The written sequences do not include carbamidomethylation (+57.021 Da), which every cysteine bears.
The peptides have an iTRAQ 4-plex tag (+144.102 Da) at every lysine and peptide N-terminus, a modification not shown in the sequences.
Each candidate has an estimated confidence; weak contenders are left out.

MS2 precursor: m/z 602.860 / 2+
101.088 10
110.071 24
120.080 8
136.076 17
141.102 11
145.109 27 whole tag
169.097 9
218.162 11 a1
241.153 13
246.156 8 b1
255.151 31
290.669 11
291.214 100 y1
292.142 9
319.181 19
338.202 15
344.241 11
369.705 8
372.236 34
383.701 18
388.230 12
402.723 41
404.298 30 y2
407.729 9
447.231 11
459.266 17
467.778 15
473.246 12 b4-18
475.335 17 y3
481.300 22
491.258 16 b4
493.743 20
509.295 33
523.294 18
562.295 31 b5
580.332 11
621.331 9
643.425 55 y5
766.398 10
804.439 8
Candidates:
#1 TSTGAPAAIK 0.99
Elemental formula: C47[13C]6H93N13[15N]2O16
Calculated monoisotopic mass: 1203.7067 Da
Bond coverage: 6 of 9
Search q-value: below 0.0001
From protein: Macrophage-capping protein (CAPG, P40121)
Organism: Homo sapiens
Precursor neutral mass: 1203.705 Da
Residues the ladder does not order: S2-G4, P6-A7

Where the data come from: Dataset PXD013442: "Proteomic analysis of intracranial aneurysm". Sample source (organism): Homo sapiens. The sample: material: brain vessel tissue; groups in itraq mix: control and three intracranial aneurysm subgroups (pooled). The enzyme used for digestion was trypsin. How were the spectra acquired? On LTQ Orbitrap, using HCD.